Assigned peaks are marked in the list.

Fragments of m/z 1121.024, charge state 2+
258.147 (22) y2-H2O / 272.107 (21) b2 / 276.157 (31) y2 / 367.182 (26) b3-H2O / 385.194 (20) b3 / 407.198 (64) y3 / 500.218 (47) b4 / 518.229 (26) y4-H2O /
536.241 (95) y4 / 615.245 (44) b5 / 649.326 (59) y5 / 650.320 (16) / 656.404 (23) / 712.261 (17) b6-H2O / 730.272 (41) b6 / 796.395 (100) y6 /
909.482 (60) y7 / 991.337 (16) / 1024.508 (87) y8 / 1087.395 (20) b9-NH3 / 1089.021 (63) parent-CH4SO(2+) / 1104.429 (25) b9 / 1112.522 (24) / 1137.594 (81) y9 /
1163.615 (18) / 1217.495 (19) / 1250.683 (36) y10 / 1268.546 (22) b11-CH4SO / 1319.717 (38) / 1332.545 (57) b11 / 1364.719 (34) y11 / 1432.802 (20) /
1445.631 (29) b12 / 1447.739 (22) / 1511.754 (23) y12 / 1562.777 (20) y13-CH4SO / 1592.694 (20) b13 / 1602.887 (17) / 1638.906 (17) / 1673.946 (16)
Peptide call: C(pyrocam)KLDDDM(ox)NLLDIFIEMEK, 0.75
Precursor neutral mass: 2240.033 Da

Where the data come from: Taxon: Homo sapiens. Proteins were subjected to digestion with trypsin. The fragmentation method was HCD, and the measurements were made on Orbitrap Fusion.